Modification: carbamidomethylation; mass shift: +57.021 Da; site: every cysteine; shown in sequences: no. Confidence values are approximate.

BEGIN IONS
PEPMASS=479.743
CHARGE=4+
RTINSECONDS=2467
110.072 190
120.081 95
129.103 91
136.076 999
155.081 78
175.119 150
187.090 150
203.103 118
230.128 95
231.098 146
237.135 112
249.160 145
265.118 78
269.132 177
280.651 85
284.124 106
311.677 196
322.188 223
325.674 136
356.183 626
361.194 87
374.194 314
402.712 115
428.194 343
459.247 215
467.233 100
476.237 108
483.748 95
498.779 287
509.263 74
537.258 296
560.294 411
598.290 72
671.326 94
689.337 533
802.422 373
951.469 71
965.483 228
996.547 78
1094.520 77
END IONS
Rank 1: HVHYLATEYLETHFR, 99%
Calculated mass: 1914.9377 Da | Bond coverage: 13 of 14 | From protein: Gigaxonin (GAN, Q9H2C0) | Species: Homo sapiens | Neutral mass: 1914.943 Da | Order not fixed by the main ion series: H1-V2
Identified fragments:
110.072 → immonium H
120.081 → immonium F
136.076 → immonium Y
175.119 → y1
203.103 → internal-TE-CO
230.128 → y3^2
231.098 → internal-TE
237.135 → b2
269.132 → b4^2
280.651 → y4^2
322.188 → y2
325.674 → b5^2
356.183 → b3-H2O
361.194 → b6^2
374.194 → b3
402.712 → b7-H2O^2
459.247 → y3
467.233 → b8-H2O^2
476.237 → b8^2
509.263 → a4
537.258 → b4
560.294 → y4
598.290 → y9^2
671.326 → y5-H2O
689.337 → y5
802.422 → y6
951.469 → b8
965.483 → y7
1094.520 → y8

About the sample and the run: The specimen is from Homo sapiens. Note that fragmentation was by HCD.